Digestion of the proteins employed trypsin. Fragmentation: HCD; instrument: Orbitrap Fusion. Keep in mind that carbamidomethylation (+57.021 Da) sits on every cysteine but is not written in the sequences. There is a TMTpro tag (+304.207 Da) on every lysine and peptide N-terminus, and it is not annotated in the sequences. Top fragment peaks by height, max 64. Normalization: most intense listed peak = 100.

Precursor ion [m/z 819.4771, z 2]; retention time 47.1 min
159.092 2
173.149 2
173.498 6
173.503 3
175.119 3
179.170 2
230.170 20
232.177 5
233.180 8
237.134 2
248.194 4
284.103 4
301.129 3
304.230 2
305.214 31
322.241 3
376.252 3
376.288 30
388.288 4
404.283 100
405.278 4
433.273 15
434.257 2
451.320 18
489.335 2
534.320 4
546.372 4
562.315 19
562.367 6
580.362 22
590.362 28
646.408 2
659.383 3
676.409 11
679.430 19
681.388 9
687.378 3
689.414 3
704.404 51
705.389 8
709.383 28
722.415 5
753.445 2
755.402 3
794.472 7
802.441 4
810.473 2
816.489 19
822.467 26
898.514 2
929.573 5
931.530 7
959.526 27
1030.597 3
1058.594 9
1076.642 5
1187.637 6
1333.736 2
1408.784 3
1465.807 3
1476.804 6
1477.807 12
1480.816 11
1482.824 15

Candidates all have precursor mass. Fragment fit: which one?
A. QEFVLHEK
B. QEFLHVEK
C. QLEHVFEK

B fits best. Matched b and y ions stand at 9 for A, 13 for B and 5 for C.

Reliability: confident, 99%
Peak annotations:
cleaved tag	305.214
a1	405.278
b1	433.273
y1	451.320
a2	534.320
b2	562.315
y2	580.362
y3	679.430
a3	681.388
b3	709.383
a4	794.472
prec-H2O++	810.473
y4	816.489
b4	822.467
y5	929.573
a5	931.530
b5	959.526
a6	1030.597
b6	1058.594
y6	1076.642
b7	1187.637